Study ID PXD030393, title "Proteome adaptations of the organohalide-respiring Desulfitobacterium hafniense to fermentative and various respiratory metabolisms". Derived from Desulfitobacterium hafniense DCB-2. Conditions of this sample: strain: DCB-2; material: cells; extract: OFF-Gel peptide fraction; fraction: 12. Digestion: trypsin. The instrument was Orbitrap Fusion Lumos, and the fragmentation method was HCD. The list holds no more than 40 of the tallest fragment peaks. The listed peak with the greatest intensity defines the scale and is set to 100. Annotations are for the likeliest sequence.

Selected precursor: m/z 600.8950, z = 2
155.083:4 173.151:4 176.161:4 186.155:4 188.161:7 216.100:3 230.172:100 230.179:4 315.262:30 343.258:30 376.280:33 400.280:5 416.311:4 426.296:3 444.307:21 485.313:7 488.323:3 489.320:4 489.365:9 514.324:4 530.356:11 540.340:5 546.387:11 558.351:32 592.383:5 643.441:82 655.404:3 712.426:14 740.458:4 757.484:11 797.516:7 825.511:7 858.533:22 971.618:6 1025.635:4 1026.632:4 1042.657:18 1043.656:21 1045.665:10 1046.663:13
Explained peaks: internal PG 155.083, internal TN 216.100, tag ion 230.172, a1 315.262, b1 343.258, y1 376.280, a2 416.311, b2-H2O 426.296, b2 444.307, y2 489.365, a3 530.356, b3-H2O 540.340, y3 546.387, b3 558.351, parent-NH3 2+ 592.383, y4 643.441, b4 655.404, b5 712.426, y5-NH3 740.458, y5 757.484, a6 797.516, b6 825.511, y6 858.533
Candidate peptides:
* (+229.16)-ITNPGIK(+229.16) (99%)
Modified residues: a TMT 6/10/11-plex tag on the N-terminus and a TMT 6/10/11-plex tag on K7 | Molecular formula: C49[13C]8H99N11[15N]2O14 | Bonds covered: 6 of 6 | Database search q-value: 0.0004 | Source protein: Nicotinate phosphoribosyltransferase (Dhaf_0797, B8FWX4) | Position in protein: 352-358 | Species: Desulfitobacterium hafniense | Measured neutral mass: 1199.775 Da